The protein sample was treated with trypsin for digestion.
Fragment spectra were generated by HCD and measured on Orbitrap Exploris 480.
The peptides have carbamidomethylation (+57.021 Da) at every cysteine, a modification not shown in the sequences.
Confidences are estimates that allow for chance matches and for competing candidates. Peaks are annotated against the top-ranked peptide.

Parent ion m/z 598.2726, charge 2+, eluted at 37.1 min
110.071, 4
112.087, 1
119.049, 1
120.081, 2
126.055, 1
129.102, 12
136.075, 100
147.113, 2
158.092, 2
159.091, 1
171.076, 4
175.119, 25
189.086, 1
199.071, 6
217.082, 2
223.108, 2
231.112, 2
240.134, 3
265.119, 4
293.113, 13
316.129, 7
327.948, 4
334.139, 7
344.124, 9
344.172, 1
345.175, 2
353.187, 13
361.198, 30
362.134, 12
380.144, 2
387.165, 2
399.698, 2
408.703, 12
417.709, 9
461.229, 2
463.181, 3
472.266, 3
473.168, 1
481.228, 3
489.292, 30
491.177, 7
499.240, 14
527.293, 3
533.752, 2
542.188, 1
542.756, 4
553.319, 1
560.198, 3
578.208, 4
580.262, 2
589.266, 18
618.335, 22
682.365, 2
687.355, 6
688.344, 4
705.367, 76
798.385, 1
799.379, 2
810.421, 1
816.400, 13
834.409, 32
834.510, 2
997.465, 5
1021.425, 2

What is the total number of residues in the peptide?
Its length is 9 residues.

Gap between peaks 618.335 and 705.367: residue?
The gap comes to 87.032. The residue that fits is serine (S), residue mass 87.032.

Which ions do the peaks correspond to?
y1: 175.119
y2: 361.198
y3: 489.292
y4: 618.335
y5: 705.367
y5^2: 353.187
y6: 834.409
y6^2: 417.709
y7: 997.465
y7^2: 499.240
y8^2: 542.756
b2: 199.071
b3: 362.134
b4: 491.177
b5: 578.208
b8: 1021.425
y1-NH3: 158.092
y2-NH3: 344.172
y3-NH3: 472.266
y5-H2O: 687.355
y5-NH3: 688.344
y6-H2O: 816.400
y6-H2O^2: 408.703
y8-H2O^2: 533.752
b3-H2O: 344.124
b4-H2O: 473.168
b5-H2O: 560.198
a2: 171.076
a3: 334.139
a4: 463.181
precursor-H2O^2: 589.266
int. ES-CO: 189.086
int. ES: 217.082
int. YE-CO: 265.119
int. YE: 293.113
int. SEK: 345.175
int. SYE: 380.144
immonium R-NH3: 112.087
immonium Y: 136.075
immonium W: 159.091

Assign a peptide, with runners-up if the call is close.
* [-17.0265]-QSYESEKWR	0.99